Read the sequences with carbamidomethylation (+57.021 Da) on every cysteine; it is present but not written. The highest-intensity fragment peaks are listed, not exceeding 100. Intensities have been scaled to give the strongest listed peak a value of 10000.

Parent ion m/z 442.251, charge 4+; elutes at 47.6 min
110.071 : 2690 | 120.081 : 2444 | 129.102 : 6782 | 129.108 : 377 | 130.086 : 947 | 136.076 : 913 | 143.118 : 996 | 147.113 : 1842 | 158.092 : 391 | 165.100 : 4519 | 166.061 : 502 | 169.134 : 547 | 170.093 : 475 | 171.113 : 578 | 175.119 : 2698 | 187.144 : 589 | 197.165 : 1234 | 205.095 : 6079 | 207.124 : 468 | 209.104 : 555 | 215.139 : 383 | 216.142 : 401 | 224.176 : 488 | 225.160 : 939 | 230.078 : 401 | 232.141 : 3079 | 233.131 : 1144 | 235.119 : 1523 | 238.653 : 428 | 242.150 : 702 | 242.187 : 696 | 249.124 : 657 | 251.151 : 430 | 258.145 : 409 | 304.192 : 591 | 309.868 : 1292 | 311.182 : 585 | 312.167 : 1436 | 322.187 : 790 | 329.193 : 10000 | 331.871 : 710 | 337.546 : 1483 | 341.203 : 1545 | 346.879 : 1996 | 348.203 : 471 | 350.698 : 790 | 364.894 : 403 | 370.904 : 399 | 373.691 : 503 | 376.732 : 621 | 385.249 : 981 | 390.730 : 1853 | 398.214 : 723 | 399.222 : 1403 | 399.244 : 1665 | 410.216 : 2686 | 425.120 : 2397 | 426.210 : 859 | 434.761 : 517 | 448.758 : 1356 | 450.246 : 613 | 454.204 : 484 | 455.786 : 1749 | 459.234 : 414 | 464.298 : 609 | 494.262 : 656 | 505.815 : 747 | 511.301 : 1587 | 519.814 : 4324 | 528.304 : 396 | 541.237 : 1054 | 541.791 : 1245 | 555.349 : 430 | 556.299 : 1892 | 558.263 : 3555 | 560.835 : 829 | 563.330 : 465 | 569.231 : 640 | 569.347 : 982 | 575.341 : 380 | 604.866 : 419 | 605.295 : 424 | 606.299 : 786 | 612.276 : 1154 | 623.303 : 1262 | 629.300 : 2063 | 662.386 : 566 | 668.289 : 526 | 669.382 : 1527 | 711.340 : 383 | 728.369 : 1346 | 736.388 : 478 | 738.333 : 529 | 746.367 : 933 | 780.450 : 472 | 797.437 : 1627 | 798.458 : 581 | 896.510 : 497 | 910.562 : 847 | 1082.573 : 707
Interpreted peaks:
y1 +R: 175.119
y2 +G: 232.141
y3 +P: 329.193
y3++: 165.100
y5 +DN: 558.263
y6 +A: 629.300
y7 +V: 728.369
b2 +KL: 242.187
b4++ +PH: 238.653
b7++ +IAH: 399.244
b8 +I: 910.562
b8++: 455.786
b8+++: 304.192
b9++ +Q: 519.814
b9+++: 346.879
b10++ +V: 569.347
b11++ +A: 604.866
b12++ +D: 662.386
y1-NH3: 158.092
y3-H2O: 311.182
y3-NH3: 312.167
y4-NH3: 426.210
y5-NH3: 541.237
y6-NH3: 612.276
y7-NH3: 711.340
b2-H2O: 224.176
b2-NH3: 225.160
b7-NH3: 780.450
b7-NH3++: 390.730
b9-NH3++: 511.301
b10-NH3++: 560.835
VA-CO internal: 143.118
VA internal: 171.113
PH-CO internal: 207.124
AH internal: 209.104
DN internal: 230.078
PH internal: 235.119
IQ internal: 242.150
HI internal: 251.151
HIA internal: 322.187
LPH internal: 348.203
AHIQ internal: 450.246
PHIAH internal: 556.299
PHIAHI internal: 669.382
imm H: 110.071
First choice: KLPHIAHIQVADNPGR
Match probability: 0.99
Elemental formula: C78H128N26O21
Matched intensity: 54%
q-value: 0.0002
Measured neutral mass: 1764.975 Da
Residues whose order the peaks leave open: K1-L2, P3-H4, I5-H7

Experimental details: Digestion enzyme: trypsin. Mass spectrometer: Orbitrap Exploris 480. Fragmentation method: HCD.